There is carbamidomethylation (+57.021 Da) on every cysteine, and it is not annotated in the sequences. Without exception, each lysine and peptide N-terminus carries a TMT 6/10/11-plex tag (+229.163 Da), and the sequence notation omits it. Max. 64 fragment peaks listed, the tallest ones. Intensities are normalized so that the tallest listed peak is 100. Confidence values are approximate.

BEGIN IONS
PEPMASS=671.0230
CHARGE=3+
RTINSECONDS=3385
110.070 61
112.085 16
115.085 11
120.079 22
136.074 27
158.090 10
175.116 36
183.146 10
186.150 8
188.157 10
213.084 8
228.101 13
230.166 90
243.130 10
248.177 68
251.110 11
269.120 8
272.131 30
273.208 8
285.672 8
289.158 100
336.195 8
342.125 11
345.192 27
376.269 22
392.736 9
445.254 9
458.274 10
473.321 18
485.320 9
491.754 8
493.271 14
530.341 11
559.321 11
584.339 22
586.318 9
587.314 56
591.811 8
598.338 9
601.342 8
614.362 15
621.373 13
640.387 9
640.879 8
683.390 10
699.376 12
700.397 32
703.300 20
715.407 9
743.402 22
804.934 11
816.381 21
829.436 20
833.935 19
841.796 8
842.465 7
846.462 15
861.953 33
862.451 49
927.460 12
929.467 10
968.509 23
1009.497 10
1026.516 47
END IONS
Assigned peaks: 175.116 [y1 +R], 289.158 [y2 +N], 703.300 [y6], 816.381 [y7 +L], 929.467 [y8 +I], 1026.516 [y9 +P], 591.811 [y10^2 +R], 833.935 [y14^2], 345.192 [b1 +D], 458.274 [b2 +L], 587.314 [b3 +E], 700.397 [b4 +I], 829.436 [b5 +E], 493.271 [b6^2 +R], 598.338 [b8^2 +PI], 683.390 [b10^2 +LG], 861.953 [b13^2 +QND], 158.090 [y1-NH3], 272.131 [y2-NH3], 1009.497 [y9-NH3], 968.509 [b6-NH3], 559.321 [a3], 243.130 [internal LE], 112.085 [Imm-R-NH3], 230.166 [cleaved tag], 862.451 [b13^2 iso1]
Putative IDs:
#1 DLEIERPILGQNDNR	firm
Elemental formula: C82[13C]4H144N25[15N]O29; Matched intensity: 56%; Taxon: Mus musculus

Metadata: Sample origin: Mus musculus. Conditions of this sample: run type: fraction series; material: striatum; mixed conditions: vehicle + L-dopa and sitagliptin + L-dopa; fraction: fraction 07. Protease: trypsin. Mass spectrometer: Orbitrap Exploris 240. Fragmentation method: HCD.